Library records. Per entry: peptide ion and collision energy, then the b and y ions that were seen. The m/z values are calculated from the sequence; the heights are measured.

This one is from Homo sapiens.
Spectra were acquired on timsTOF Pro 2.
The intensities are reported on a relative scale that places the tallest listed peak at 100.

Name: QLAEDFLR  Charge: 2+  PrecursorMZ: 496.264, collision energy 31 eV
• <288.203, 39> (y2)
• <435.271, 70> (y3)
• <442.230, 44> (b4)
• <550.298, 68> (y4)
• <679.341, 100> (y5)
• <750.378, 81> (y6)
• <863.462, 44> (y7)

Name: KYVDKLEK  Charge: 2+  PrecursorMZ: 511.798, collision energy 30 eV
• <292.166, 34> (b2)
• <389.239, 32> (y3)
• <391.234, 52> (b3)
• <506.261, 18> (b4)
• <517.334, 74> (y4)
• <632.361, 20> (y5)
• <634.356, 40> (b5)
• <731.430, 69> (y6)
• <747.440, 21> (b6)
• <876.483, 16> (b7)
• <894.493, 100> (y7)

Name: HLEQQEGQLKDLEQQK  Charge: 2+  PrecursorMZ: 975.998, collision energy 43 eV
• <403.230, 90> (y3)
• <636.310, 46> (b5)
• <765.353, 66> (b6)
• <950.433, 100> (b8)
• <1186.643, 78> (y10)
• <1191.612, 38> (b10)
• <1571.802, 81> (y13)
• <1676.824, 46> (b14)

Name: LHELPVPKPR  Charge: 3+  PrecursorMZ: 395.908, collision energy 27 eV
• <249.163, 88> (y4^2+)
• <272.172, 75> (y2)
• <380.193, 65> (b3)
• <493.277, 69> (b4)
• <497.319, 100> (y4)
• <693.441, 49> (y6)
• <806.525, 42> (y7)

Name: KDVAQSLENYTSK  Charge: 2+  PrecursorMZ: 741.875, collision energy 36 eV
• <612.299, 67> (y5)
• <741.341, 79> (y6)
• <742.409, 100> (b7)
• <854.425, 21> (y7)
• <941.457, 36> (y8)
• <985.495, 24> (b9)
• <1140.553, 51> (y10)
• <1239.622, 52> (y11)
• <1336.638, 24> (b12)

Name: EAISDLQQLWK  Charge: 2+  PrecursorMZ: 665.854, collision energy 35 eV
• <333.192, 100> (y2)
• <446.276, 62> (y3)
• <574.335, 81> (y4)
• <702.393, 43> (y5)
• <757.373, 76> (b7)
• <815.477, 39> (y6)
• <885.431, 87> (b8)
• <930.504, 94> (y7)
• <998.515, 56> (b9)
• <1017.536, 59> (y8)
• <1130.620, 88> (y9)

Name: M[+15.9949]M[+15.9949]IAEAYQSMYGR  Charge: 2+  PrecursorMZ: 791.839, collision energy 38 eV
• <295.078, 70> (b2)
• <395.204, 35> (y3)
• <408.162, 100> (b3)
• <479.199, 31> (b4)
• <526.244, 30> (y4)
• <608.242, 37> (b5)
• <613.276, 34> (y5)
• <679.279, 37> (b6)
• <741.335, 57> (y6)
• <842.342, 28> (b7)
• <904.398, 35> (y7)
• <970.401, 12> (b8)
• <975.435, 31> (y8)
• <1057.433, 24> (b9)
• <1104.478, 23> (y9)
• <1175.515, 24> (y10)
• <1288.599, 33> (y11)
• <1435.634, 13> (y12)

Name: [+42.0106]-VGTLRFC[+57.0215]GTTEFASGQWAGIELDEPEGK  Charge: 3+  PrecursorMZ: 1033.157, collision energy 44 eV
• <674.299, 88> (y6)
• <706.337, 35> (b12^2+)
• <1032.481, 68> (y19^2+)
• <1034.509, 72> (b9)
• <1034.981, 100> (b19^2+)
• <1156.044, 64> (b21^2+)
• <1212.586, 75> (b22^2+)
• <1270.100, 50> (b23^2+)

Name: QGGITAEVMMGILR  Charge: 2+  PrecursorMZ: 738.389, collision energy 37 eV
• <356.193, 58> (b4)
• <457.241, 91> (b5)
• <528.278, 42> (b6)
• <720.390, 100> (y6)
• <819.458, 88> (y7)
• <948.501, 69> (y8)
• <1019.538, 96> (y9)
• <1120.585, 57> (y10)